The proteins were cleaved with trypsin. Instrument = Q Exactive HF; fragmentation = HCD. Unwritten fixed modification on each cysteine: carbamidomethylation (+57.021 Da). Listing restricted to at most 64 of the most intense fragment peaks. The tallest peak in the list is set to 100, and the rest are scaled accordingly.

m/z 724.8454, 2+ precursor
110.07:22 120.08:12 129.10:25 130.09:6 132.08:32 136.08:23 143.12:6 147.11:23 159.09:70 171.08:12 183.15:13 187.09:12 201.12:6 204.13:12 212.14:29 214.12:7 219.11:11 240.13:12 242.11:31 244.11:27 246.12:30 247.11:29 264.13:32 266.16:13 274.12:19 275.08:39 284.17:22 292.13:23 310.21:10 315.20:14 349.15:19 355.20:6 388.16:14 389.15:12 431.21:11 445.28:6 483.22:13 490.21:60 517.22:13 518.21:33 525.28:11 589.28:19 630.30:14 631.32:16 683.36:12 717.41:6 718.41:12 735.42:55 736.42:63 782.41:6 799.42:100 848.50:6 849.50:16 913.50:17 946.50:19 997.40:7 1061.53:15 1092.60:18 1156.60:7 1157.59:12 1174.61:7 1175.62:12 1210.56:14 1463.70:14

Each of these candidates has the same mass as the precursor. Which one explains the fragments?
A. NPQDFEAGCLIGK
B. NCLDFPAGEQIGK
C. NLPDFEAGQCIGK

B.

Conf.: very strong
Peak identities: 799.42: y8+; 275.08: b2+; 129.10: y1-H2O+; 147.11: y1+; 946.50: y9+; 1061.53: y10+; 388.16: b3+; 483.22: internal PAGEQ; 120.08: F immonium; 1157.59: y11-NH3+; 204.13: y2+; 1156.60: y11-H2O+; 1174.61: y11+; 445.28: y4+; 130.09: y1-NH3+; 782.41: y8-NH3+